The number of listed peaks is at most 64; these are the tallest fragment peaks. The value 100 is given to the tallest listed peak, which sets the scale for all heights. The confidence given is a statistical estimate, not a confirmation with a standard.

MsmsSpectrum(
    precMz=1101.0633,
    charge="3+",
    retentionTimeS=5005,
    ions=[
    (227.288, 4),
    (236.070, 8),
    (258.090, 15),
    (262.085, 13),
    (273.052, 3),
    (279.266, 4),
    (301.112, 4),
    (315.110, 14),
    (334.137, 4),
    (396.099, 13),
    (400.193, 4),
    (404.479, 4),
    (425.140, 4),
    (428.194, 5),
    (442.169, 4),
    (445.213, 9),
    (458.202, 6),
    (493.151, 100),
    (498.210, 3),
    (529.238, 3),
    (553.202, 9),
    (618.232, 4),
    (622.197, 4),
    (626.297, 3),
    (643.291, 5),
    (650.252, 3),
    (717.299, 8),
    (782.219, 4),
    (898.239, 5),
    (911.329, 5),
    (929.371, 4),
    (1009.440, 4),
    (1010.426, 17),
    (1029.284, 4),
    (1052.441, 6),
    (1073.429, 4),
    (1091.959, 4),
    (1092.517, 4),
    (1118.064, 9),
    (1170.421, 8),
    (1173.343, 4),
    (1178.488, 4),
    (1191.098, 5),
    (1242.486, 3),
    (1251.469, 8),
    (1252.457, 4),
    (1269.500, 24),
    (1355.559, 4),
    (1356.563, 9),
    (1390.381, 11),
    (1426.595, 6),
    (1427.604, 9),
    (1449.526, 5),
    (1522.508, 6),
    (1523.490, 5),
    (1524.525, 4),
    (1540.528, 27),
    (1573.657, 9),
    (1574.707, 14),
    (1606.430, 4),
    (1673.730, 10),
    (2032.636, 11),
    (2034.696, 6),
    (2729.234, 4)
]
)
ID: TC[Carbamidomethyl]YQPTC[Carbamidomethyl]VC[Carbamidomethyl]VPGC[Carbamidomethyl]LSQGC[Carbamidomethyl]GSSC[Carbamidomethyl]C[Carbamidomethyl]EPC[Carbamidomethyl]GC[Carbamidomethyl]
ID confidence: 99%
Modified residues: carbamidomethylation on C2, carbamidomethylation on C7, carbamidomethylation on C9, carbamidomethylation on C13, carbamidomethylation on C18, carbamidomethylation on C22, carbamidomethylation on C23, carbamidomethylation on C26 and carbamidomethylation on C28
Molecular formula: C125H197N39O48S9
Mass error: +0.6 ppm
Share of listed intensity explained: 57%
Cleavages seen: 16 of 27
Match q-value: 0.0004
Order not fixed by the main ion series: T1-C2, T6-C7, P11-Q16, G17-C18, G19-S20, S21-C22, G27-C28
Peak annotations:
  236.070 y2
  396.099 y3
  493.151 y4
  622.197 y5
  782.219 y6
  1029.284 y8
  1173.343 y10
  1390.381 y12
  2032.636 y18
  262.085 b2
  425.140 b3
  553.202 b4
  650.252 b5
  911.329 b7
  1010.426 b8
  1170.421 b9
  1269.500 b10
  1251.469 b10-H2O
  1252.457 b10-NH3
  258.090 int PC[Carbamidomethyl]
  315.110 int PGC[Carbamidomethyl]
  428.194 int PGC[Carbamidomethyl]L
  458.202 int PTC[Carbamidomethyl]V
  618.232 int PTC[Carbamidomethyl]VC[Carbamidomethyl]
  717.299 int PTC[Carbamidomethyl]VC[Carbamidomethyl]V

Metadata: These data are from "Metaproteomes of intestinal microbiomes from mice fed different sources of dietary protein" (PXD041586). The sample: strain: C57BL/6J; material: feces; treatment: 20% casein protein diet. The peptides come from proteins digested with trypsin. Instrument: Q Exactive HF; fragmentation: HCD.